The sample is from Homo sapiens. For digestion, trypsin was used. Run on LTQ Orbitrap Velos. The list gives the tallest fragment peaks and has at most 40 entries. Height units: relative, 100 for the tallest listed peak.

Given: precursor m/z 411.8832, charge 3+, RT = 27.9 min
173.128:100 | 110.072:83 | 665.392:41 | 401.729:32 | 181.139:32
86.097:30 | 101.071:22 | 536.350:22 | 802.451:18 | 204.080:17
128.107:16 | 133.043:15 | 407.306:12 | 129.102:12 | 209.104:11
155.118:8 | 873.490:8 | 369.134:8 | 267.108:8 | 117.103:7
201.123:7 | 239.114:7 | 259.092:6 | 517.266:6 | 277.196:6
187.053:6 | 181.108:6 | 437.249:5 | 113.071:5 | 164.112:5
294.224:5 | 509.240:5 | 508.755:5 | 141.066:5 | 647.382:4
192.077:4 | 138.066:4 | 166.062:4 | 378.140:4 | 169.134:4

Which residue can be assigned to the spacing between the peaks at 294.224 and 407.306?
Taking the difference yields 113.082, in agreement with leucine or isoleucine (L/I), residue mass 113.084.

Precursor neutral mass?
1232.628 Da, calculated as (m/z − 1.00728) × 3.

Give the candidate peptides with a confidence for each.
TVC(cam)AHEELLR(+6), 0.99

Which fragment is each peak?
181.139 (y1); 294.224 (y2); 407.306 (y3); 536.350 (y4); 665.392 (y5); 802.451 (y6); 401.729 (y6++); 873.490 (y7); 437.249 (y7++); 517.266 (y8++); 201.123 (b2); 164.112 (y1-NH3); 277.196 (y2-NH3); 647.382 (y5-H2O); 173.128 (a2); 181.108 (internal AH-CO); 209.104 (internal AH); 239.114 (internal HE-CO); 259.092 (internal EE); 267.108 (internal HE); 369.134 (internal C(cam)AH); 86.097 (immonium L/I); 110.072 (immonium H); 133.043 (immonium C(cam))

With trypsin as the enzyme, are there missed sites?
None present.

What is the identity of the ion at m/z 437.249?
The ion y7++ gives the peak at m/z 437.249; it corresponds to the last 7 residues (AHEELLR), charge 2+.

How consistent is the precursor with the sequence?
Against the calculated m/z of 411.8832, the error is -0.1 ppm.

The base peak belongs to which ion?
The peak at m/z 173.128 is assigned to a2, which represents the first 2 residues (TV), charge 1+, minus CO.